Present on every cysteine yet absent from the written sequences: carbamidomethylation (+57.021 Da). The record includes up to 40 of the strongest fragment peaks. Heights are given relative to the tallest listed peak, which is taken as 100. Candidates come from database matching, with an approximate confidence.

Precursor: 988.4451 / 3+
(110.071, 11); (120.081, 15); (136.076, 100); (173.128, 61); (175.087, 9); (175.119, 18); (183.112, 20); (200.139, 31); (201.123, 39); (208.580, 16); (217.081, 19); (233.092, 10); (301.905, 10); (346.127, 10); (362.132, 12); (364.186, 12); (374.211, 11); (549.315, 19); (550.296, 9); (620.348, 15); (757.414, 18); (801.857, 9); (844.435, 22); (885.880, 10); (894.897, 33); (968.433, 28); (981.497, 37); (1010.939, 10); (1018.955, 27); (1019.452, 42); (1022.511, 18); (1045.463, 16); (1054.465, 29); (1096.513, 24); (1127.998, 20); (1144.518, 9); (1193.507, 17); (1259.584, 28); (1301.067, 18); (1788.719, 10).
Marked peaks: 175.119: y1; 549.315: y5; 620.348: y6; 757.414: y7; 844.435: y8; 981.497: y9; 1096.513: y10; 1259.584: y11; 801.857: y14++; 894.897: y16++; 968.433: y17++; 1018.955: y18++; 1054.465: y19++; 1127.998: y20++; 201.123: b2; 364.186: b3; 885.880: y16-H2O++; 1045.463: y19-H2O++; 183.112: b2-H2O; 173.128: a2; 217.081: internal SE; 110.071: imm. H; 120.081: imm. F; 136.076: imm. Y; 1019.452: y18++ isotope
Matches:
1) SLYSEEFATFGEDEVYDHSHAGGFIR (prob. 99%)
Monoisotopic mass: 2962.3046 Da | Intensity explained: 77% | Bonds covered: 16 of 25 | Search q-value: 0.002 | Order taken from the database: S1-L2, S4-E6, G11-E12, D13-V15, G22-I25

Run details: Proteins were proteolysed with trypsin. Spectra were recorded on Q Exactive using HCD fragmentation.